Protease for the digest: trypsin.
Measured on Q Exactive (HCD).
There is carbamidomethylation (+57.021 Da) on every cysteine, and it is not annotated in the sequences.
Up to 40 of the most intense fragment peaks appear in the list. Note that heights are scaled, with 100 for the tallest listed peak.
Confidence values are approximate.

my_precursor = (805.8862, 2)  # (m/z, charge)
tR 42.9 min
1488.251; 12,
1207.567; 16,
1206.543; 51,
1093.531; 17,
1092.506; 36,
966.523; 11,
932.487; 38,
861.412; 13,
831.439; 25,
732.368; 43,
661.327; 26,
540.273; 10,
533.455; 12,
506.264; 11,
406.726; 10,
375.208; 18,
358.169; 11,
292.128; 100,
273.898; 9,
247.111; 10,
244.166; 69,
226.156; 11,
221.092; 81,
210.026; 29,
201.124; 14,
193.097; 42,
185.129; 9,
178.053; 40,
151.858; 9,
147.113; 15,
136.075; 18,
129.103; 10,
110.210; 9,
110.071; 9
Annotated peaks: 147.113 is y1, 244.166 is y2, 375.208 is y3, 661.327 is y6, 732.368 is y7, 831.439 is y8, 932.487 is y9, 1092.506 is y10, 1206.543 is y11, 221.092 is b2, 292.128 is b3, 129.103 is y1-H2O, 226.156 is y2-H2O, 358.169 is y7-NH3 2+, 193.097 is a2, 185.129 is internal AL, 201.124 is internal TV, 136.075 is immonium Y
Putative peptide: GYALNCTVASQAMPK (0.99)
Calculated monoisotopic mass: 1609.7592 Da | Share of listed intensity explained: 73% | Cleavages seen: 11 of 14 | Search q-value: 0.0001 | Precursor neutral mass: 1609.758 Da